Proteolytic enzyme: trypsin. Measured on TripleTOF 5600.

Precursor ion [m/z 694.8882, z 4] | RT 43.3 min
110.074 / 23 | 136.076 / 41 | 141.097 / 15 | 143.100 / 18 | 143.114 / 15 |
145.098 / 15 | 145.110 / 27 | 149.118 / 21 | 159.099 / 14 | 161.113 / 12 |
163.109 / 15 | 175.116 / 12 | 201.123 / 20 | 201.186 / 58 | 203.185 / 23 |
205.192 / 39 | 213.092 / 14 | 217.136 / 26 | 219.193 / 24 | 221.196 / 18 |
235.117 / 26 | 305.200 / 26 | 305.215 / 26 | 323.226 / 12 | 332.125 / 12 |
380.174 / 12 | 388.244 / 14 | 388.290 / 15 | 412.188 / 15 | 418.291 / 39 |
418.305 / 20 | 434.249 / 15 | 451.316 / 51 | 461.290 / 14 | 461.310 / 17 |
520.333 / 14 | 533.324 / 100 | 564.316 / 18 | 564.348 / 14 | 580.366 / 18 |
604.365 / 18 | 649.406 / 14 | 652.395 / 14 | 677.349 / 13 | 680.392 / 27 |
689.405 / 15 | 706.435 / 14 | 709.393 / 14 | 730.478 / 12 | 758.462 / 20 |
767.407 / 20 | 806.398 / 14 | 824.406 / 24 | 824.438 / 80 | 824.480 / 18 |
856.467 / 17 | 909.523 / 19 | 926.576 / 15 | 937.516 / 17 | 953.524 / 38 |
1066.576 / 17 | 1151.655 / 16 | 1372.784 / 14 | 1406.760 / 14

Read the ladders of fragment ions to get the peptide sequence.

The precursor's neutral mass is 2775.524 Da, given m/z 694.8882 and charge 4+.

y ladder, starting at 19.018 for water plus a proton, read from the C-terminus:
y1 451.316: +432.298 = K(+304.21)
y2 580.366: +129.050 = E
y3 709.393: +129.027 = E
y4 856.467: +147.074 = F
y5 953.524: +97.057 = P
End of the y ladder to MH+: 1823.01 = a gap (residues unknown)

From a start of one proton (1.007), the b ions read from the N-terminal end:
b1 418.291: +417.284 = L/I with the terminal +304.21
b2 533.324: +115.033 = D
b3 680.392: +147.068 = F
b5 824.438: +144.046 = possibly G + S
b6 937.516: +113.078 = L/I
b7 1066.576: +129.060 = E

Across the two ladders, b 1066.576 to the complement of y 953.524: 757.44 = a gap (residues unknown)

Reading, N- to C-terminus: (itraq8)-LDF<144.046>LE<757.44>PFEEK(itraq8) (unresolved stretches are given as masses). Each L may be isoleucine.

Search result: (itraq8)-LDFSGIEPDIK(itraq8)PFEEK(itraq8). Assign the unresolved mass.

144.046 Da is SG, whose residues add up to 144.053.
757.44 Da is PDIK(itraq8), whose residues add up to 757.464.
Total: 2775.546 Da calculated, 2775.524 Da from the precursor.

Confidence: confident
Peak labels: b1 at 418.291, y1 at 451.316, b2 at 533.324, y2 at 580.366, a3 at 652.395, b3 at 680.392, y3 at 709.393, b5 at 824.438, y4 at 856.467, b6 at 937.516, y5 at 953.524, b7 at 1066.576